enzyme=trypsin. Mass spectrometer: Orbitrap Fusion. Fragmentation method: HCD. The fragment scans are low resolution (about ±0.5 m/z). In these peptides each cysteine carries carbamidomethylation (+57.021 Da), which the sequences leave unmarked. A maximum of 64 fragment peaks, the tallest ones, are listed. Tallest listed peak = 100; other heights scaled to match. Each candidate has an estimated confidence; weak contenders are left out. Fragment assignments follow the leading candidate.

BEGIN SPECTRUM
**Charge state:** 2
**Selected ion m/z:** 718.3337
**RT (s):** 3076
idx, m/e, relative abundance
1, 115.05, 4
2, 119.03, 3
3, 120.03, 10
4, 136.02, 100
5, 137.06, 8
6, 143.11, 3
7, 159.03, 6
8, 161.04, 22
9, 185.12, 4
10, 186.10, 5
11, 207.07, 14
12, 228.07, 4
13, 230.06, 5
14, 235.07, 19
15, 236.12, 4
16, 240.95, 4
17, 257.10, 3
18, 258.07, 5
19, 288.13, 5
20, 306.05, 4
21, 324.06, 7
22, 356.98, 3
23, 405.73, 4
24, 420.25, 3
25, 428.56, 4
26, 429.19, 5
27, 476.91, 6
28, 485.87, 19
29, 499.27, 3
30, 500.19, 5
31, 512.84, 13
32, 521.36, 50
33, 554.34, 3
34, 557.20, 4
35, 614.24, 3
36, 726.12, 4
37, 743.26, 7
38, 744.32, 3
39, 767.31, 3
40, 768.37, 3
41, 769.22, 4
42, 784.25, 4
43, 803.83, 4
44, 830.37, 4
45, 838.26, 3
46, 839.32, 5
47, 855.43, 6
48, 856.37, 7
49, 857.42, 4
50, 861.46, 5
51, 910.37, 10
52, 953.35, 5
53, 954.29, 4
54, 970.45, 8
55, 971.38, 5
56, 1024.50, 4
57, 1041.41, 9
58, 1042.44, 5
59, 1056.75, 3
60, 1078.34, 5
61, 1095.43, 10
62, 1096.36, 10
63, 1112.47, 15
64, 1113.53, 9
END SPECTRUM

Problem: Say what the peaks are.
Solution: y2 +AA at 161.04 | y3 +Y at 324.06 | b2 +WA at 258.07 | b4 +GN at 429.19 | b5 +A at 500.19 | b6 +N at 614.24 | b7 +E at 743.26 | b8 +L at 856.37 | b9 +N at 970.45 | b10 +A at 1041.41 | b11 +A at 1112.47 | y2-H2O at 143.11 | y3-H2O at 306.05 | b8-H2O at 838.26 | b8-NH3 at 839.32 | b9-NH3 at 953.35 | b10-NH3 at 1024.50 | b11-NH3 at 1095.43 | a2 at 230.06 | immonium Y at 136.02 | b7 isotope at 744.32 | b8 isotope at 857.42 | b9-NH3 isotope at 954.29 | b9 isotope at 971.38 | b10 isotope at 1042.44 | b11 isotope at 1113.53

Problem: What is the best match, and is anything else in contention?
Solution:
- WAGNANELNAAYAA 99%

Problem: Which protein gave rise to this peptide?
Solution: Pyruvate decarboxylase isozyme 2 (PDC5, P16467), residues 45 to 58 (not unique: other genes encoding it, 2).

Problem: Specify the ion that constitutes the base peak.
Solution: m/z 136.02 is due to immonium Y, that is, the immonium ion of tyrosine.

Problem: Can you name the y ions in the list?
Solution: y2 and y3.